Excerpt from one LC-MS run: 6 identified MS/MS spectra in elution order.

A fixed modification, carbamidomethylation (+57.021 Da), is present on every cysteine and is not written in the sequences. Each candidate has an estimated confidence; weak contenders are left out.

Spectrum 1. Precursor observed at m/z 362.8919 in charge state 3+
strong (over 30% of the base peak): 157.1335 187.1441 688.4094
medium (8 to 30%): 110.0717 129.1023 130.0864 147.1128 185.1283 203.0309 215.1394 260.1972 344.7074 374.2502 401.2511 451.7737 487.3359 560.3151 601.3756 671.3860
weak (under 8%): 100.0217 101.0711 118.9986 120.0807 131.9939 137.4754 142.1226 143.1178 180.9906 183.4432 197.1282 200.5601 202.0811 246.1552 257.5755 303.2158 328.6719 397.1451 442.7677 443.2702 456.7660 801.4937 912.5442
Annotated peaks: {"147.1128": "y1 +K", "303.2158": "y2 +R", "374.2502": "y3 +A", "487.3359": "y4 +L", "601.3756": "y5 +N", "688.4094": "y6 +S", "344.7074": "y6 2+", "801.4937": "y7 +L", "401.2511": "y7 2+", "451.7737": "y8 2+ +T", "185.1283": "b2 +AL", "129.1023": "y1-H2O", "130.0864": "y1-NH3", "671.3860": "y6-NH3", "442.7677": "y8-H2O 2+", "157.1335": "a2", "187.1441": "internal LT-CO", "197.1282": "internal LT-H2O", "202.0811": "internal SN", "215.1394": "internal LT", "443.2702": "y8-H2O 2+ 13C"}
Top hit: ALTLSNLARK
Certainty: almost certain, 99%
Modifications: none | Formula: C47H87N15O14 | Precursor mass error: -1.7 ppm | Explained intensity: 80% | Source protein: ATP-binding cassette sub-family C member 2 (ABCC2, Q92887) | Organism: Homo sapiens

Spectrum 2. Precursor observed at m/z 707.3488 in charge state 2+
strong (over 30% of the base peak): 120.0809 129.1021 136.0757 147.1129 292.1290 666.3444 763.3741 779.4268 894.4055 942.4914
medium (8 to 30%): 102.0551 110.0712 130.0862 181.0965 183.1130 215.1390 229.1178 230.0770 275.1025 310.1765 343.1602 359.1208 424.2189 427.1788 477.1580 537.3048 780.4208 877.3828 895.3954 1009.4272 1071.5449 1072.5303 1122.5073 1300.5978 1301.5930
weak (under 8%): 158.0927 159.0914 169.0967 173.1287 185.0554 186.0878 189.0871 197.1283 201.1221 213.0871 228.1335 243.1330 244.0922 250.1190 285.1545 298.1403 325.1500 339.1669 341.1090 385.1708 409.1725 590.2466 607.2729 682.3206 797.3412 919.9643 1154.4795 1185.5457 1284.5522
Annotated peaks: {"147.1129": "y1 +K", "310.1765": "y2 +Y", "424.2189": "y3 +N", "537.3048": "y4 +L", "666.3444": "y5 +E", "779.4268": "y6 +L", "942.4914": "y7 +Y", "1071.5449": "y8 +E", "1300.5978": "y10 +N(deam)N", "229.1178": "b2 +LN(deam)", "343.1602": "b3 +N", "877.3828": "b7", "129.1021": "y1-H2O", "130.0862": "y1-NH3", "325.1500": "b3-H2O", "201.1221": "a2", "215.1390": "internal LE-CO", "228.1335": "internal LN", "230.0770": "internal N(deam)N", "243.1330": "internal LE", "244.0922": "internal NE", "341.1090": "internal N(deam)NE-H2O", "359.1208": "internal N(deam)NE", "102.0551": "imm. E", "136.0757": "imm. Y", "1301.5930": "y10 13C"}
Top hit: LN(deam)NEYLELNYK
Certainty: highly likely, 95%
Competing matches: LNN(deam)EYLELNYK (less likely, 5%)
Modifications: deamidation on N2 | Formula: C64H96N14O22 | Precursor mass error: +0.5 ppm | Explained intensity: 57% | Source protein: Neprilysin (MME, P08473) | Organism: Homo sapiens

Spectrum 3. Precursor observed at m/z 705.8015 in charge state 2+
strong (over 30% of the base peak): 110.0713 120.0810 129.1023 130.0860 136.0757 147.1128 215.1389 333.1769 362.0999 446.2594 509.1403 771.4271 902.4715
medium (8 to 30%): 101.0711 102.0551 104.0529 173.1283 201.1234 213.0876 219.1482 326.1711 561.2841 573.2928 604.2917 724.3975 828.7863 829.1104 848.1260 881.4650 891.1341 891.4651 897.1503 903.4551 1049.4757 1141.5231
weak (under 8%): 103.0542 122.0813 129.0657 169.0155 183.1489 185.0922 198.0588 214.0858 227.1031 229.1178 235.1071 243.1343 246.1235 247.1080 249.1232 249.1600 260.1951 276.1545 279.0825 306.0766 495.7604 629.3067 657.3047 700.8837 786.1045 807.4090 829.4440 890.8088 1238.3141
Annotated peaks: {"147.1128": "y1 +K", "276.1545": "y2 +E", "333.1769": "y3 +G", "446.2594": "y4 +L", "561.2841": "y5 +D", "771.4271": "y7 +PI", "902.4715": "y8 +M", "362.0999": "b3 +DDM", "509.1403": "b4 +M(ox)", "129.1023": "y1-H2O", "130.0860": "y1-NH3", "326.1711": "internal PID", "102.0551": "imm. E", "104.0529": "imm. M"}
Top hit: DDMM(ox)MPIDLGEK
Certainty: almost certain, 98%
Modifications: oxidation on M4 | Formula: C57H95N13O22S3 | Precursor mass error: +0.5 ppm | Explained intensity: 46% | Source protein: Intermembrane lipid transfer protein VPS13A (VPS13A, Q96RL7) | Organism: Homo sapiens

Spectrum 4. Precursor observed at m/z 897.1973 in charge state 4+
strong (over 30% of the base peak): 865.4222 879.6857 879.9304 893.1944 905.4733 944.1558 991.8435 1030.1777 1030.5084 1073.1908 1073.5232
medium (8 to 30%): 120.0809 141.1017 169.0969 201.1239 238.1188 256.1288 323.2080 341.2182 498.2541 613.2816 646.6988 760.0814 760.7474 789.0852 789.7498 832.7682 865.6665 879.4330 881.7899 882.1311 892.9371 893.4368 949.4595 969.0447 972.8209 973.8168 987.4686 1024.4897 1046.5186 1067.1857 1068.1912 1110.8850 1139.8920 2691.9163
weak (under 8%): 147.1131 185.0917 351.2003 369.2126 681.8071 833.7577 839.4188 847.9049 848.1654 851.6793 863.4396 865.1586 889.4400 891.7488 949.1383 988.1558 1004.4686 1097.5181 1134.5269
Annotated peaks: {"147.1131": "y1 +K", "646.6988": "y17 3+", "760.0814": "y20 3+ +PQD", "789.0852": "y21 3+ +S", "832.7682": "y22 3+ +M", "881.7899": "y23 3+ +F", "905.4733": "y24 3+ +A", "972.8209": "y26 3+ +SD", "991.8435": "y27 3+ +G", "1030.1777": "y28 3+ +D", "1073.1908": "y29 3+ +E", "1110.8850": "y30 3+ +L", "1139.8920": "y31 3+ +S", "879.4330": "y32 4+ +P", "169.0969": "b2 +AP", "256.1288": "b3 +S", "369.2126": "b4 +L", "498.2541": "b5 +E", "613.2816": "b6 +D", "341.2182": "y6-H2O 2+", "238.1188": "b3-H2O", "351.2003": "b4-H2O", "141.1017": "a2", "892.9371": "prec-NH3 4+", "120.0809": "imm. F", "882.1311": "y23 3+ 13C", "893.1944": "prec-NH3 4+ 13C", "1030.5084": "y28 3+ 13C", "1073.5232": "y29 3+ 13C"}
Top hit: APSLEDGSDAFMSPQDVRGTSENLPERSVPLRK
Certainty: highly likely, 90%
Modifications: none | Formula: C151H245N45O54S | Precursor mass error: +2.0 ppm | Explained intensity: 61% | Source protein: Large neutral amino acids transporter small subunit 3 (SLC43A1, O75387) | Organism: Homo sapiens

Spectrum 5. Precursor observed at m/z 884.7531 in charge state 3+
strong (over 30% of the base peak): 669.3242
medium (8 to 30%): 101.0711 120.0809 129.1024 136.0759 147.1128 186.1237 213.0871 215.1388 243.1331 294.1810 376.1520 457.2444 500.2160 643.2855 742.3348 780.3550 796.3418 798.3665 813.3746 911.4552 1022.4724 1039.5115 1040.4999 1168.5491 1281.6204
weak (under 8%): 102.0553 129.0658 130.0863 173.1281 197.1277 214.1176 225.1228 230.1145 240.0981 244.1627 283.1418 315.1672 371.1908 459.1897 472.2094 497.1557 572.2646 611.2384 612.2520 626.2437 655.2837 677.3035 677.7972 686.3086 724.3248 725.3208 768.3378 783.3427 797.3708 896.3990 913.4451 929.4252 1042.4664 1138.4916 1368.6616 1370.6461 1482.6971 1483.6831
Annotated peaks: {"147.1128": "y1 +K", "294.1810": "y2 +F", "457.2444": "y3 +Y", "572.2646": "y4 +D", "669.3242": "y5 +P", "798.3665": "y6 +E", "911.4552": "y7 +L", "1039.5115": "y8 +Q", "1168.5491": "y9 +E", "1281.6204": "y10 +L", "1368.6616": "y11 +S", "1482.6971": "y12 +N", "243.1331": "b2 +IE", "472.2094": "b5 +GGN(deam)", "742.3348": "b8 +GNV", "813.3746": "b9 +A", "1042.4664": "b11 +TQ", "129.1024": "y1-H2O", "130.0863": "y1-NH3", "780.3550": "y6-H2O", "1022.4724": "y8-NH3", "797.3708": "y13-NH3 2+", "225.1228": "b2-H2O", "626.2437": "b7-NH3", "724.3248": "b8-H2O", "725.3208": "b8-NH3", "796.3418": "b9-NH3", "896.3990": "b10-H2O", "215.1388": "a2", "186.1237": "internal NV-CO", "213.0871": "internal PD", "214.1176": "internal NV", "230.1145": "internal TQ", "315.1672": "internal NSL", "371.1908": "internal LEQ", "376.1520": "internal PDY", "101.0711": "imm. Q", "102.0553": "imm. E", "120.0809": "imm. F", "136.0759": "imm. Y"}
Top hit: IEGGN(deam)GNVATQQNSLEQLEPDYFK
Certainty: highly likely, 95%
Modifications: deamidation on N5 | Formula: C114H174N30O43 | Precursor mass error: +0.9 ppm | Explained intensity: 81% | Source protein: Receptor-binding cancer antigen expressed on SiSo cells (EBAG9, O00559) | Organism: Homo sapiens

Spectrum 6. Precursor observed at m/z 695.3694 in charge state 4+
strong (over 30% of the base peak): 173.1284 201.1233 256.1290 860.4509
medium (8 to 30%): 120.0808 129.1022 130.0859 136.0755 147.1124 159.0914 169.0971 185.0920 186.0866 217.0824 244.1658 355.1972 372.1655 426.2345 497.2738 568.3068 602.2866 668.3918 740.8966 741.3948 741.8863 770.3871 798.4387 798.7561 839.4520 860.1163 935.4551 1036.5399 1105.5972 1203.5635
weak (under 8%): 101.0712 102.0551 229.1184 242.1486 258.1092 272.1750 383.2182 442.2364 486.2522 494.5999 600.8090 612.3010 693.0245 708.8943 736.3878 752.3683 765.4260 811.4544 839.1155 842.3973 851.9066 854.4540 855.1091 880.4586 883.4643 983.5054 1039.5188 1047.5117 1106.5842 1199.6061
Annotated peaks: {"147.1124": "y1 +K", "765.4260": "y6", "383.2182": "y6 2+", "880.4586": "y7 +D", "1036.5399": "y9 +GV", "740.8966": "y13 2+", "983.5054": "y17 2+", "736.3878": "y19 3+ +LQ", "860.1163": "y22 3+ +GQW", "201.1233": "b2 +SL", "1199.6061": "b10", "129.1022": "y1-H2O", "130.0859": "y1-NH3", "708.8943": "y13-CH4SO 2+", "173.1284": "a2", "372.1655": "internal GQW", "486.2522": "internal EEKV", "101.0712": "imm. Q", "102.0551": "imm. E", "136.0755": "imm. Y", "159.0914": "imm. W", "741.3948": "y13 2+ 13C", "860.4509": "y22 3+ 13C"}
Top hit: SLGQWLQEEKVPAIYGVDTRM(ox)LTK
Certainty: highly likely, 90%
Modifications: oxidation on M21 | Formula: C124H200N32O38S | Precursor mass error: +2.3 ppm | Explained intensity: 45% | Source protein: Carbamoyl-phosphate synthase [ammonia], mitochondrial (CPS1, P31327) | Organism: Homo sapiens

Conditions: organism=Homo sapiens. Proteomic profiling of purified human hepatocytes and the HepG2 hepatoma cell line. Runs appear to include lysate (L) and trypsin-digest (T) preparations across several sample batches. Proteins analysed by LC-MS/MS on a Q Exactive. Conditions of this sample: method: Q Exactive, LC-MS/MS. The proteins were cleaved with trypsin. Fragmentation was carried out by HCD.